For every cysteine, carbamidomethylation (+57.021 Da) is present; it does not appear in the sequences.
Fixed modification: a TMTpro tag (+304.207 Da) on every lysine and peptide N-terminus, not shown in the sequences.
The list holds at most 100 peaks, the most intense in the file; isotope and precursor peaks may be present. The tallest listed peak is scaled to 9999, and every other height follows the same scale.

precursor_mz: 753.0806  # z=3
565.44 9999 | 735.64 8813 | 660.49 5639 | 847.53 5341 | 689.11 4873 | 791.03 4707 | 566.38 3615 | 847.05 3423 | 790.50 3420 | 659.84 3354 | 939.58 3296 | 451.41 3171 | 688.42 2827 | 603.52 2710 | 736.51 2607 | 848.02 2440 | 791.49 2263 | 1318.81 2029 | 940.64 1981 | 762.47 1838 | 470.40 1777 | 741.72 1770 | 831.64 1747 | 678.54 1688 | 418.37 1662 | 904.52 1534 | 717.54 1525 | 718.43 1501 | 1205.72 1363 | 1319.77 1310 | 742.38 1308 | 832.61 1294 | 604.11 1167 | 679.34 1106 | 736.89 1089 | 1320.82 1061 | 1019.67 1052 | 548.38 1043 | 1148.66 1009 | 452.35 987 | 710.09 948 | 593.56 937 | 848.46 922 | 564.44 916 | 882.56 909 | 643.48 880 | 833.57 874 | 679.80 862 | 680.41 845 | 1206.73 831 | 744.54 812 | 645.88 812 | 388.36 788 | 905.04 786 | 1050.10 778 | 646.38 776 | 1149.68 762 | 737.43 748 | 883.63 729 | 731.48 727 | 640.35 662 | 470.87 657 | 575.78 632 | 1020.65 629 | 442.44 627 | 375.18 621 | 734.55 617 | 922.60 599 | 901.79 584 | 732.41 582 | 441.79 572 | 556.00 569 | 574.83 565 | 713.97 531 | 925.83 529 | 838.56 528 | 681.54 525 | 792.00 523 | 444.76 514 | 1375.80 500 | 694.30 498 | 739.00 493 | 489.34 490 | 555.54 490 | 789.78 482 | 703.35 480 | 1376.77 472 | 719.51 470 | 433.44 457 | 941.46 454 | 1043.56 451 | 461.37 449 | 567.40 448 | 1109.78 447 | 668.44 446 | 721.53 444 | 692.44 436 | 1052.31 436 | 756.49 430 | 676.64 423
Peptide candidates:
* IGPAGMGMEGIGFGINK, probability 99%
Modified residues: only the fixed ones; Formula: C88[13C]14H167N21[15N]4O27S2; Protein match: Heterogeneous nuclear ribonucleoprotein M (HNRNPM, P52272); Position in protein: 329-345; Protein's organism: Homo sapiens
Ions assigned:
mz,ion
565.44,y2
735.64,y4
566.38,y2 iso1
847.05,b15++
790.50,b14++
659.84,b11++
939.58,y6
451.41,y1
688.42,b12++
603.52,b10++
736.51,y4 iso1
1318.81,b11
940.64,y6 iso1
470.40,y6++
831.64,b6
678.54,y3
418.37,b1
717.54,y4-H2O
1205.72,b10
1319.77,b11 iso1
1019.67,b8
548.38,y2-NH3
1148.66,b9
452.35,y1 iso1
882.56,y5
643.48,b4
1206.73,b10 iso1
1149.68,b9 iso1
1020.65,b8 iso1
922.60,y6-NH3
574.83,b9++
713.97,y11++
1375.80,b12
555.54,y8++
1376.77,b12 iso1
433.44,y1-H2O
1109.78,y8

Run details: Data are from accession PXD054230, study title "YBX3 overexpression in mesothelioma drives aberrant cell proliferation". Sample species: Homo sapiens. The sample: material: cultured cells; extract: OOPS interface (RNA-bound proteins); mixed conditions: mesothelioma patient-derived cell lines 7T, 8T, 13T and healthy primary control cells. The protease used was trypsin. Mass spectrometer Orbitrap Fusion Lumos, fragmentation CID. MS2 resolution: low (0.5 m/z tolerance).